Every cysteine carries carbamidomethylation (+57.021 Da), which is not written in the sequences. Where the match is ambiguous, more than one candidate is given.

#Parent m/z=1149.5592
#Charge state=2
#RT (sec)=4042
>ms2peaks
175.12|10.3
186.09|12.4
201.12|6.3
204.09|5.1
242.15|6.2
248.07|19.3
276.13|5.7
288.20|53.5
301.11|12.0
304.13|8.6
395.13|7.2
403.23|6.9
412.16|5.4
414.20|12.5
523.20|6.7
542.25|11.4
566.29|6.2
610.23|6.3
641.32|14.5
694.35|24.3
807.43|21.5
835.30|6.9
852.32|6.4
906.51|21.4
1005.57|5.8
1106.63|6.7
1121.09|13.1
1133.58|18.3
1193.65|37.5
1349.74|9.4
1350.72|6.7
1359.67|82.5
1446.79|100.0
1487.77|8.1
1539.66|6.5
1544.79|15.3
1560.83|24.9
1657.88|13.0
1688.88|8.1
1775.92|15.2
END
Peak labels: {"175.12": "y1 +R", "288.20": "y2 +L", "403.23": "y3 +D", "566.29": "y4 +Y", "694.35": "y6 +GA", "807.43": "y7 +L", "906.51": "y8 +V", "1005.57": "y9 +V", "1193.65": "y11 +ST", "1349.74": "y13 +GV", "1446.79": "y14 +P", "1560.83": "y15 +N", "1688.88": "y16 +Q", "1775.92": "y17 +S", "248.07": "b2 +SC", "395.13": "b3 +F", "523.20": "b4 +Q", "610.23": "b5 +S", "852.32": "b7 +QN", "835.30": "b7-NH3", "201.12": "TV internal", "242.15": "LGA internal", "276.13": "FQ internal"}
Peptide candidates:
  SCFQSQNPGVSTVVLGAYDLR: 0.99
Modified residues: only the fixed ones
Molecular formula: C99H156N28O33S
Theoretical neutral mass: 2297.1110 Da
Bonds covered: 16 of 20
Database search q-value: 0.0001
Protein: Azurocidin (AZU1, P20160)
Position in protein: 67-87
Protein's organism: Homo sapiens
Precursor neutral mass: 2297.104 Da

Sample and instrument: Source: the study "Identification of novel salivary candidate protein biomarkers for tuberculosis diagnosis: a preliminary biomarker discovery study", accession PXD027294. The material is from Homo sapiens. Proteins were digested with trypsin. Instrument: Q Exactive; fragmentation: HCD.